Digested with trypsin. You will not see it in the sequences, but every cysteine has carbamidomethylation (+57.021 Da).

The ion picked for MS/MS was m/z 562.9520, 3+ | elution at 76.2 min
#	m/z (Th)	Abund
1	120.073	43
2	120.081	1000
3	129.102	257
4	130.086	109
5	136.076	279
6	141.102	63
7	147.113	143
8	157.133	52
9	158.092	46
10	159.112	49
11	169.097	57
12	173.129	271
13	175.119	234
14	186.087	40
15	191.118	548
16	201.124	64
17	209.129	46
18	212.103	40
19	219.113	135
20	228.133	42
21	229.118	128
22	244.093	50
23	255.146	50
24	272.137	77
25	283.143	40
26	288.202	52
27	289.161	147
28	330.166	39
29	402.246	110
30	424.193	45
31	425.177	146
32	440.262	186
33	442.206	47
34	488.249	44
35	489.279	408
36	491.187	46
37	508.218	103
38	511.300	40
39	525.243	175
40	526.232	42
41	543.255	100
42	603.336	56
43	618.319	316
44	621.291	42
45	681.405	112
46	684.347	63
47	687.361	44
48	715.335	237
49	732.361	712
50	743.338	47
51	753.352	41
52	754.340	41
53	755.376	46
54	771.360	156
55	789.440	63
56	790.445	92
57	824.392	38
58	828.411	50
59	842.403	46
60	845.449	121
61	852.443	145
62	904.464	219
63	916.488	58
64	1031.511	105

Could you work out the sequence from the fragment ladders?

Precursor record: m/z 562.9520 | charge 3+ | neutral mass 1685.834 Da.

y ladder, read from the C-terminal end, beginning with water plus a proton (19.018):
y1 175.119: +156.101 = R
y2 289.161: +114.042 = N
y3 402.246: +113.085 = L/I
y4 489.279: +87.033 = S
y5 618.319: +129.040 = E
y6 732.361: +114.042 = N
y7 845.449: +113.088 = L/I
y8 916.488: +71.039 = A
y9 1031.511: +115.023 = D
MH+ - last y ion: 655.33 = a stretch that the mass alone does not identify

b series (read from the N-terminus; start 1.007, a proton):
b2 186.087: +185.080 = a gap consistent with A + N, or G + Q
b? 442.206: +256.119 = possibly Q + Q
b? 543.255: +101.049 = T
b? 771.360: +228.105 = a gap consistent with D + L/I, or E + V, or M + P, or N + N
b? 842.403: +71.043 = A

From b 543.255, y 1031.511 and the neutral mass: 113.08 = L/I

So far the sequence reads [185.080][256.119]TLDALNESLNR, with masses in place of the unread parts. Each L may be isoleucine.

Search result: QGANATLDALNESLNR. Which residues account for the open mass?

185.080: QG, 185.080 by calculation
256.119: ANA, 256.117 by calculation
The peptide's calculated mass is 1685.833 Da.

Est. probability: 99%
Interpreted peaks: a2 158.09, int. SL-CO 173.13, y1 175.12, b2 186.09, int. SL 201.12, int. LN 228.13, int. LD 229.12, int. NE 244.09, y2-NH3 272.14, y2 289.16, int. TLD 330.17, y3 402.25, b5-H2O 424.19, b5-NH3 425.18, b5 442.21, y4 489.28, b6-H2O 525.24, b6-NH3 526.23, b6 543.26, y5 618.32, y6-NH3 715.34, y6 732.36, b8-H2O 753.35, b8-NH3 754.34, b8 771.36, b9-H2O 824.39, y7-NH3 828.41, b9 842.40, y7 845.45, y8 916.49, y9 1031.51